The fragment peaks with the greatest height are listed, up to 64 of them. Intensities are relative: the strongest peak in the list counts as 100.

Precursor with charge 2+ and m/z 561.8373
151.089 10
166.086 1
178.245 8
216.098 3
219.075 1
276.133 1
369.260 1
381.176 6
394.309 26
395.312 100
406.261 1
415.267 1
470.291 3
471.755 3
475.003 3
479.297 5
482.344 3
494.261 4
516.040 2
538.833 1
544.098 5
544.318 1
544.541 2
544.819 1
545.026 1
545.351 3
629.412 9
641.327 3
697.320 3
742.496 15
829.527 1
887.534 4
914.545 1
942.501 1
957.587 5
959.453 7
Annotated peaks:
mz,ion
166.086,y1
381.176,y3
494.261,y4
641.327,y5
369.260,b3
482.344,b4
629.412,b5
742.496,b6
829.527,b7
415.267,b7²⁺
957.587,b8
479.297,b8²⁺
276.133,y2-H2O
406.261,b7-H2O²⁺
470.291,b8-H2O²⁺
Top hit: RVLLFLSQF, firm, 99%
Calculated mass: 1121.6597 Da | Precursor error: +0.3 ppm | Cleavages seen: 6 of 8 | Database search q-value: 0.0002 | Source protein: TM2 domain-containing protein 3 (TM2D3, Q9BRN9) | Neutral mass: 1121.660 Da

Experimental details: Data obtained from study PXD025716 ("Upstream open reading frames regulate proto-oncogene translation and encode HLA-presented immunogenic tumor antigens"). Taxonomy: Homo sapiens. Experimental condition: material: CD34-enriched hematopoietic progenitor cells from mobilized blood; clinical group: benign (no hematological malignancy); extract: HLA class I peptides (W6/32 immunoaffinity); method: nano-LC-MS/MS, Orbitrap Fusion Lumos, CID, positive. Keep in mind that nobody digested this sample with a protease before measuring it. The data were collected using CID fragmentation.